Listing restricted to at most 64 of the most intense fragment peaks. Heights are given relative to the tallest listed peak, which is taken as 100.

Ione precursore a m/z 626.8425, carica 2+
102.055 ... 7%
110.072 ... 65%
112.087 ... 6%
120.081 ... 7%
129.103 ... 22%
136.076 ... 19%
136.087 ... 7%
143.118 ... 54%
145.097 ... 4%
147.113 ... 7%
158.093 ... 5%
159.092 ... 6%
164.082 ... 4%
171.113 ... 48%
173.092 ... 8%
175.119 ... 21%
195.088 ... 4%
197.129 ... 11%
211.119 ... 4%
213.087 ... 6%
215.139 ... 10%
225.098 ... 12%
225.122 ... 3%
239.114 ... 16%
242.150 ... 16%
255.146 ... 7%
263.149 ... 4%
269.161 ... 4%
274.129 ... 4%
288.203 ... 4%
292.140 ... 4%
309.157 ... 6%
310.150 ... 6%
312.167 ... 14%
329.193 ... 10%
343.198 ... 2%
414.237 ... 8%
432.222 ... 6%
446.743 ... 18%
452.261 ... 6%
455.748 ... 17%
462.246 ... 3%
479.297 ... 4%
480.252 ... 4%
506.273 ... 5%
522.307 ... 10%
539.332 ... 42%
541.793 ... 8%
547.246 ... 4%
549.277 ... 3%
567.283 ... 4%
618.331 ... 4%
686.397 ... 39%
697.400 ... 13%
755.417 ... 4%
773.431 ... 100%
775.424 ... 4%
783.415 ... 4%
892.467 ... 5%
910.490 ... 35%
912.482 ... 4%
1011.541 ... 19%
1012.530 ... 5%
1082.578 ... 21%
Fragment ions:
m/z 773.431: y7
m/z 110.072: H immonium
m/z 143.118: a2
m/z 171.113: b2
m/z 539.332: y5
m/z 686.397: y6
m/z 910.490: y8
m/z 1082.578: y10
m/z 175.119: y1
m/z 1011.541: y9
m/z 446.743: y8-H2O++
m/z 455.748: y8++
m/z 239.114: int. TH
m/z 242.150: b3
m/z 312.167: y3-NH3
m/z 225.098: int. HS
m/z 522.307: y5-NH3
m/z 329.193: y3
m/z 173.092: int. AT
m/z 541.793: y10++
m/z 255.146: y2-NH3
m/z 120.081: F immonium
m/z 310.150: int. ATH
m/z 452.261: a5
m/z 112.087: R-NH3 immonium
m/z 506.273: y9++
m/z 158.093: y1-NH3
m/z 480.252: b5
m/z 567.283: b6
m/z 211.119: int. TH-CO
m/z 145.097: int. AT-CO
m/z 755.417: y7-H2O
m/z 618.331: p-NH3++
m/z 292.140: int. ATH-H2O
m/z 549.277: b6-H2O
m/z 462.246: b5-H2O
m/z 343.198: b4
Sequence: AVATHSFPLGPR
Posterior probability: 99%
Modified residues: none
Elemental formula: C57H89N17O15
Intensity explained: 78%
Cleavages seen: 8 of 11
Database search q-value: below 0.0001
Protein match: Eukaryotic translation initiation factor 2A (NCU06099, Q7S5I8)
Residues: 307-318
Species: Neurospora crassa
Measured neutral mass: 1251.670 Da
Order taken from the database: A1-V2, P8-L9, G10-P11

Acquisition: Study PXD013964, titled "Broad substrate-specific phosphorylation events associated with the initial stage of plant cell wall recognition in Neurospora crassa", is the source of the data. Sample species: Neurospora crassa. Experimental condition: strain: FGSC 2489; genotype: wild type; medium: Vogel's salts, pre-grown on 2% sucrose; treatment: D-galacturonic acid + L-rhamnose; dose: 1 mM each; time: 2 minute. The peptides result from digestion with trypsin. Mass spectrometer used: Q Exactive.